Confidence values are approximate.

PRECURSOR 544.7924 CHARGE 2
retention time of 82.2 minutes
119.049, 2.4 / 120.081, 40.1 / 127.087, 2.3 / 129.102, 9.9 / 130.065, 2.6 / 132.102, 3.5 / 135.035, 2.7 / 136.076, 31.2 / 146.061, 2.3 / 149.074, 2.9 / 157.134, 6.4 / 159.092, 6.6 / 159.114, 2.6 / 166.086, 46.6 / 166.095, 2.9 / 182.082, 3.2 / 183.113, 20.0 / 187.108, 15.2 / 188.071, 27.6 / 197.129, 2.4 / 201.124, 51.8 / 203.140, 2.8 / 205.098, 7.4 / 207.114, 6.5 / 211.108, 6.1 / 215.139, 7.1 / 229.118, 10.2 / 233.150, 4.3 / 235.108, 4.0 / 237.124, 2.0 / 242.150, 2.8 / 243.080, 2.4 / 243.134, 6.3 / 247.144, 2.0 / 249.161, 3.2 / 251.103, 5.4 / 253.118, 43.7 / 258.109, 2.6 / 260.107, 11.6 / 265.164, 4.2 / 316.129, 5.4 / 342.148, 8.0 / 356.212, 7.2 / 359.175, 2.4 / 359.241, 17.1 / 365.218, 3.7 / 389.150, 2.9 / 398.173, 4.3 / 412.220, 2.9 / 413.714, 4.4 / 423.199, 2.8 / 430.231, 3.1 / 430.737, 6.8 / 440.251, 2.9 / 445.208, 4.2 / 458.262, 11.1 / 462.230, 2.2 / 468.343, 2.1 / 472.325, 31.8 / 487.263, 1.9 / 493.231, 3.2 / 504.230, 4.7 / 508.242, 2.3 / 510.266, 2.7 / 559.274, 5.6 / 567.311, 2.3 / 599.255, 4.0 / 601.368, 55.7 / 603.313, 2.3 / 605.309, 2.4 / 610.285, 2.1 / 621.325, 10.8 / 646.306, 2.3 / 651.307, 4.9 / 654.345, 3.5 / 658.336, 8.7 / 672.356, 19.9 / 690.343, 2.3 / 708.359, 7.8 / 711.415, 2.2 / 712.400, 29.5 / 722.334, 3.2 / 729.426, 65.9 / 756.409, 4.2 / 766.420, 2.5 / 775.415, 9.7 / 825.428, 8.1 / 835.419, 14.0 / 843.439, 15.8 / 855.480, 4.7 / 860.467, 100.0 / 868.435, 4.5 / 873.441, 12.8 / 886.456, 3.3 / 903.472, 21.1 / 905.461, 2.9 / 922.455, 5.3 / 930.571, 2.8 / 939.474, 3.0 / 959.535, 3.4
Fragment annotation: 132.102 = y1 +L; 203.140 = y2 +A; 359.241 = y3 +R; 472.325 = y4 +L; 601.368 = y5 +E; 729.426 = y6 +Q; 365.218 = y6^2; 860.467 = y7 +M; 430.737 = y7^2; 959.535 = y8 +V; 229.118 = b2 +EV; 711.415 = y6-H2O; 712.400 = y6-NH3; 356.212 = y6-H2O^2; 843.439 = y7-NH3; 211.108 = b2-H2O; 342.148 = b3-H2O; 599.255 = b5-H2O; 868.435 = b7-H2O; 939.474 = b8-H2O; 201.124 = a2; 215.139 = int EL-CO; 243.134 = int EL; 258.109 = int QE; 260.107 = int MQ; 359.175 = int VMQ; 389.150 = int MQE
Top candidate: EVMQELRAL
Assignment confidence: 0.99
Theoretical neutral mass: 1087.5696 Da | Precursor mass error: +0.6 ppm | Explained intensity: 46% | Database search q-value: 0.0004 | Source protein: Coronin-1B (CORO1B, Q9BR76) | Neutral mass: 1087.570 Da | Stretches of unproven order: none
Likely co-fragmented peptide: DVKSEIYSF, charge 2, m/z 544.27; its peaks: 166.086 = y1; 253.118 = y2; 430.231 = b4; 559.274 = b5; 672.356 = b6; 835.419 = b7; 873.441 = y7; 922.455 = b8

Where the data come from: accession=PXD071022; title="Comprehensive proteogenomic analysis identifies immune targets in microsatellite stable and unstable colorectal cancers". The sample material stems from Homo sapiens. Conditions of this sample: material: primary tumor tissue (large intestine); clinical group: colorectal adenocarcinoma; extract: HLA class I peptides (W6/32 immunoprecipitation). No protease step here; the peptides were measured undigested. Spectra were acquired on Orbitrap Ascend.